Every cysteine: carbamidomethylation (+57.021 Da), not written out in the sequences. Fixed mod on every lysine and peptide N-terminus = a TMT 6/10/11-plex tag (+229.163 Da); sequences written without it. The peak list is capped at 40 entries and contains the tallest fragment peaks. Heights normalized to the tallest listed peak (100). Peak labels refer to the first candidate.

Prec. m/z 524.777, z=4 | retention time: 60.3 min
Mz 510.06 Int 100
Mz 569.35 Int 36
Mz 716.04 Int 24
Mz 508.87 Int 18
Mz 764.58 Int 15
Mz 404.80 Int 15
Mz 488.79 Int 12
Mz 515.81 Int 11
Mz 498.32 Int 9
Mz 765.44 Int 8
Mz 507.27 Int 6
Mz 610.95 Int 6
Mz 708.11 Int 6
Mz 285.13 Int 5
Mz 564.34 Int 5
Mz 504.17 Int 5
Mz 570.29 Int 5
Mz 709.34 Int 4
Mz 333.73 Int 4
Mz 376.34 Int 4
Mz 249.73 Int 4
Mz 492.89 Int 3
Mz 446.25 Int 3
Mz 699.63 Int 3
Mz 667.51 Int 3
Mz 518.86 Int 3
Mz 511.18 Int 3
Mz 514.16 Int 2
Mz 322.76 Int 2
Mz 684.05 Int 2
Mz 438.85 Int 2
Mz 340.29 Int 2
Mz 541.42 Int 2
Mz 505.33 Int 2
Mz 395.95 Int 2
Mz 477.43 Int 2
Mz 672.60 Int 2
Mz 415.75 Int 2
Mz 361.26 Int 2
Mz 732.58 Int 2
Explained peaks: y11+++ at 510.06 | b3+ or b8++ at 569.35 | y10++ at 716.04 | y11++ at 764.58 | b2+ at 498.32 | y2+ at 507.27 | y8++ at 610.95 | b4++ at 333.73 | y1+ at 376.34 | b2++ at 249.73 | y9++ at 667.51 | y3++ at 322.76 | b6++ at 438.85
Leading candidate: MHAPPINM(+15.99)ESVHMK [0.98]
Modifications: oxidation on M8 | Share of listed intensity explained: 63% | Taxon: Homo sapiens | Order taken from the database: M1-H2, N7-V11

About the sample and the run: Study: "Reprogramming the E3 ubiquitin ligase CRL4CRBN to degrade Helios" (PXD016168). In terms of species, the sample is from Homo sapiens. Experimental condition: run type: fraction series; strain: Jurkat; material: cells; health: T-cell acute lymphoblastic leukemia cell line; time: 4 hours; tmt channels: vehicle (DMSO) x3, ALV1 1 µM, ALV2 1 µM; fraction: 14. Digested with trypsin. Instrument used: Orbitrap Fusion Lumos. Fragmentation used: CID. Fragments were measured at unit resolution, so match them within 0.5 m/z.